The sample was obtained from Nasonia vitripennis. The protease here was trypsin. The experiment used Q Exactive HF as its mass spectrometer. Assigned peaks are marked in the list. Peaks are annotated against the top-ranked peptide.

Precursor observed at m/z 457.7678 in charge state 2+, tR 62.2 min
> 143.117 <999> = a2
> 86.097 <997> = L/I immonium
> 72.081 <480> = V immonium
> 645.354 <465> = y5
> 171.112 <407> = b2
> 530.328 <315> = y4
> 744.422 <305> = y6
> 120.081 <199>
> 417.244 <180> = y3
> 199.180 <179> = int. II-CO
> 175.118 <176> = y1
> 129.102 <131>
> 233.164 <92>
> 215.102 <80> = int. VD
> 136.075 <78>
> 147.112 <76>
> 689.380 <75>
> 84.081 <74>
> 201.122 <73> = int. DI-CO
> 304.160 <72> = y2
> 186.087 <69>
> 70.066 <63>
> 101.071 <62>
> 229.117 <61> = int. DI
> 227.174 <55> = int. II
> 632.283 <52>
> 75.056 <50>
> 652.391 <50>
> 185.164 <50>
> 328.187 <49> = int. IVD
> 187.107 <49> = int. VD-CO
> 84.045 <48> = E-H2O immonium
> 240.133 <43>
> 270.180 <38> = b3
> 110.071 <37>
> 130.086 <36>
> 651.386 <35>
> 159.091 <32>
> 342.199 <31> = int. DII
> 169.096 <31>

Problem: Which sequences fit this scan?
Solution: GIVDIIER
Match probability: 99%

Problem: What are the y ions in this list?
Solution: y1, y2, y3, y4, y5 and y6.

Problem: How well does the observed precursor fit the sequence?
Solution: Error -2.4 ppm vs. calculated m/z 457.7689.